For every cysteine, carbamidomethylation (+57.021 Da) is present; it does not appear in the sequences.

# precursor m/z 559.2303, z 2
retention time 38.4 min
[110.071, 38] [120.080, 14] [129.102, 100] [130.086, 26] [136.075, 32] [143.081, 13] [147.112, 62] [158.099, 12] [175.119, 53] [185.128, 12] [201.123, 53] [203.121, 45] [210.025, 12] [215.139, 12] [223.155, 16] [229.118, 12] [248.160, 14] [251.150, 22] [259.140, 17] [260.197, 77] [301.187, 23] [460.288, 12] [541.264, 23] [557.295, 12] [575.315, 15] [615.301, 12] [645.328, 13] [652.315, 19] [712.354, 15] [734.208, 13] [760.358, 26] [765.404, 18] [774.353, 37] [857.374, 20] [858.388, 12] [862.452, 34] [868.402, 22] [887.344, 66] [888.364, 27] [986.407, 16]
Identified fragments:
- 147.11: y1
- 130.09: y1-NH3
- 129.10: a2
- 136.08: immonium Y
Peptide: VGCYGDMMGK (0.60)
Observed mass: 1116.446 Da

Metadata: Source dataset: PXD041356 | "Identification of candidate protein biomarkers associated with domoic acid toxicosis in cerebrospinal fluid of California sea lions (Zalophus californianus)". Derived from Zalophus californianus. Recorded for this sample: material: cerebrospinal fluid; setting: stranded animals in rehabilitation, collected post-mortem. Digestion was done with trypsin. Acquisition was done on Orbitrap Fusion Lumos.